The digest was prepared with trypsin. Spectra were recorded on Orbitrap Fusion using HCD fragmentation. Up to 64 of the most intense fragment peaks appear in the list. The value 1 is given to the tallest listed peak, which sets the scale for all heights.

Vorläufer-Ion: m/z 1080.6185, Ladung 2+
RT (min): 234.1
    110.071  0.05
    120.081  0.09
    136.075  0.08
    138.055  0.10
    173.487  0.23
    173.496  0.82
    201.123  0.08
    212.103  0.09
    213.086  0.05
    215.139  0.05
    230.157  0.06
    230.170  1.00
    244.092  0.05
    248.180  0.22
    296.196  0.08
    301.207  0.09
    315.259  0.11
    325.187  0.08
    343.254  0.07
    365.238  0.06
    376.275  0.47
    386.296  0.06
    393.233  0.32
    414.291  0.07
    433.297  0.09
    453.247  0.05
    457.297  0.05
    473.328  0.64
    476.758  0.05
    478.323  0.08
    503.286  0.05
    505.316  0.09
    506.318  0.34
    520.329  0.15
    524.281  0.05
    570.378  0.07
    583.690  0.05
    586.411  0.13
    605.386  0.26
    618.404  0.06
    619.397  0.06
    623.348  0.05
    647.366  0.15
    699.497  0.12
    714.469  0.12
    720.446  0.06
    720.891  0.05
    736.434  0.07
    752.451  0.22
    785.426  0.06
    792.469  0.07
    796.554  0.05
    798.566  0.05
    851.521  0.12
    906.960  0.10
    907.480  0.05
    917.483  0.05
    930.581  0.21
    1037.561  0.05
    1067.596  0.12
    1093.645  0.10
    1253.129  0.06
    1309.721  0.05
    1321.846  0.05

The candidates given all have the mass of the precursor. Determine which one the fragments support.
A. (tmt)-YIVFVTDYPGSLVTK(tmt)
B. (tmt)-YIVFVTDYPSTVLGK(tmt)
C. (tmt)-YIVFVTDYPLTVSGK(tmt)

Answer: C

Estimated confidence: 99%
Peak labels:
ion	m/z
y1	376.275
y2	433.297
y3	520.329
y4	619.397
y5	720.446
y7	930.581
y8	1093.645
y10	1309.721
b1	393.233
b2	506.318
b3	605.386
b4	752.451
b5	851.521
b7	1067.596
a1	365.238
a2	478.323
imm. F	120.081
imm. Y	136.075
tag ion	230.170